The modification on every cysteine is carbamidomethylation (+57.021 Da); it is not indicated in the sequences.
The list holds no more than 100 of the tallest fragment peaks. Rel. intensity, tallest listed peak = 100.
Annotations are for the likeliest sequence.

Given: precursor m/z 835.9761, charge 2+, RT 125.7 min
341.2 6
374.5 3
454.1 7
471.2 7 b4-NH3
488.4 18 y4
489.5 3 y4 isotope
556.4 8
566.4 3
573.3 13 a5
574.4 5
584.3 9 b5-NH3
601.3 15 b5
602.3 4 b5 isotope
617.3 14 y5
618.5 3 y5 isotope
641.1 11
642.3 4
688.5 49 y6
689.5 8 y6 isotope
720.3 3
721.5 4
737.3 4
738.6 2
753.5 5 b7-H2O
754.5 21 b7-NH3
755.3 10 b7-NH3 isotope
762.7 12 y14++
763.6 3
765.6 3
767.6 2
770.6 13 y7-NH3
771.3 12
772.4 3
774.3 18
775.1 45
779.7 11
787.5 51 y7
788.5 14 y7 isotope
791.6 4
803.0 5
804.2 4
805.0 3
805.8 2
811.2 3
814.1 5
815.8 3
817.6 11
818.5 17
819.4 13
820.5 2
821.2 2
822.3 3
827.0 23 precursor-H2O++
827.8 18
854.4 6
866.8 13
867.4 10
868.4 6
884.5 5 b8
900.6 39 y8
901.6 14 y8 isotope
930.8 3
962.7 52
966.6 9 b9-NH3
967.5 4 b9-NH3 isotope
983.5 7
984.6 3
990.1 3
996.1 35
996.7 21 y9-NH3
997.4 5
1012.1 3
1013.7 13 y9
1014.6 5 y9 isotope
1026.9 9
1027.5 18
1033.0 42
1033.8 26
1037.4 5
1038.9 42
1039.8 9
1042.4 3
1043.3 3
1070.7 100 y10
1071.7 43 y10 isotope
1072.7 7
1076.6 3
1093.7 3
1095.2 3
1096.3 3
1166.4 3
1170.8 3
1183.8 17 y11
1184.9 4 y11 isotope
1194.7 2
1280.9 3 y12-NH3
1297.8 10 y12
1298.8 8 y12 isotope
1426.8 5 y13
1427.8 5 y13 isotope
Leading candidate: FPENIGLLVAETVLR, confident
Error: -1.6 ppm
Share of listed intensity explained: 51%
Bond coverage: 11 of 14
Protein: Pro-apoptotic serine protease NMA111 (NMA111, P53920)
Precursor neutral mass: 1669.938 Da

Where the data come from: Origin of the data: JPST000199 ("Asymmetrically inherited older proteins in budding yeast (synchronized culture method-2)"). The sample under study is from Saccharomyces cerevisiae. Conditions of this sample: run type: fraction series; material: mother cells; time: one synchronized cell cycle from virgin G1 cells; fraction: 4. The proteins underwent trypsin digestion. These spectra were measured on LTQ Orbitrap. The fragment scans are low resolution (about ±0.5 m/z).